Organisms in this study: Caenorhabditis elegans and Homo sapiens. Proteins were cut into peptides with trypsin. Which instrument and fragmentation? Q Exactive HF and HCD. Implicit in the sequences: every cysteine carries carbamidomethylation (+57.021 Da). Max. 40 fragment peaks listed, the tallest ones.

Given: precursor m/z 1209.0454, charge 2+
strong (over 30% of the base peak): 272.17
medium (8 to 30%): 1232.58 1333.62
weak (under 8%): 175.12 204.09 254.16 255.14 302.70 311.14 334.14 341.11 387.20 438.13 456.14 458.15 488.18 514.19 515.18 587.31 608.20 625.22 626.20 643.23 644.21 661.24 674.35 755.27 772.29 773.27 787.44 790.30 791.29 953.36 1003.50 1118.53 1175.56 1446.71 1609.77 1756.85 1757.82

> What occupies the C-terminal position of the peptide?
R (arginine).

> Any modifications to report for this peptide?
None.

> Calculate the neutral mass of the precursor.
In daltons, 2416.076, from (m/z − 1.00728) × 2.

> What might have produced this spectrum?
STDGNGEFYLTGGDSEISSIDPR 99%

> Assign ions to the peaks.
175.12 = y1 | 254.16 = y2-H2O | 255.14 = y2-NH3 | 272.17 = y2 | 311.14 = internal-FY | 334.14 = internal-GEF | 387.20 = y3 | 458.15 = b5-NH3 | 514.19 = b6-H2O | 515.18 = b6-NH3 | 587.31 = y5 | 643.23 = b7-H2O | 644.21 = b7-NH3 | 661.24 = b7 | 674.35 = y6 | 787.44 = y7 | 790.30 = b8-H2O | 791.29 = b8-NH3 | 953.36 = b9-H2O | 1003.50 = y9 | 1118.53 = y10 | 1175.56 = y11 | 1232.58 = y12 | 1333.62 = y13 | 1446.71 = y14 | 1609.77 = y15 | 1756.85 = y16

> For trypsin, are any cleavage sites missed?
None were missed.